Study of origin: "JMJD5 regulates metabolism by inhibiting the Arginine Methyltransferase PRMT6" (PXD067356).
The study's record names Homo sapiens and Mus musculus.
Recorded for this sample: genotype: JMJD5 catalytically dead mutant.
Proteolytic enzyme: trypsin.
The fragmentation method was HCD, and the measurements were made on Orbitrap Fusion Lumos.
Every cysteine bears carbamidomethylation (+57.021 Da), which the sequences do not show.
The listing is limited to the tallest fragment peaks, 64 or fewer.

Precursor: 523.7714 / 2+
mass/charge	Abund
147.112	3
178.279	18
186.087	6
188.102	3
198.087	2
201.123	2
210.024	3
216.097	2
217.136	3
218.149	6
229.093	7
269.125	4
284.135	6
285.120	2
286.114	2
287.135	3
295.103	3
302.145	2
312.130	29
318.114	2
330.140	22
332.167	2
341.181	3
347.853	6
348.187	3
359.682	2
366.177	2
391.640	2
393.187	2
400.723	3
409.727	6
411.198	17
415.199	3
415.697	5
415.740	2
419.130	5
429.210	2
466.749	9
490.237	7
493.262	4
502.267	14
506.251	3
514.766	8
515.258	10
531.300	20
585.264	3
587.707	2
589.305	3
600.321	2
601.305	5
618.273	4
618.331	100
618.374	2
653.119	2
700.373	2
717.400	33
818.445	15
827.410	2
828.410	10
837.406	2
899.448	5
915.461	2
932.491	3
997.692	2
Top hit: [Carbamyl]-ANTVSGGRNK [0.90]
Modifications: carbamylation on the N-terminus
Formula: C40H71N17O16
Measured neutral mass: 1045.528 Da
Matched peaks:
* 147.112 = y1
* 531.300 = y5
* 618.331 = y6
* 717.400 = y7
* 818.445 = y8
* 409.727 = y8 2+
* 932.491 = y9
* 466.749 = y9 2+
* 229.093 = b2
* 330.140 = b3
* 429.210 = b4
* 600.321 = y6-H2O
* 601.305 = y6-NH3
* 700.373 = y7-NH3
* 400.723 = y8-H2O 2+
* 915.461 = y9-NH3
* 312.130 = b3-H2O
* 411.198 = b4-H2O
* 302.145 = a3
* 514.766 = precursor-H2O 2+
* 515.258 = precursor-NH3 2+
* 188.102 = NT-CO internal
* 198.087 = NT-H2O internal
* 201.123 = TV internal
* 216.097 = NT internal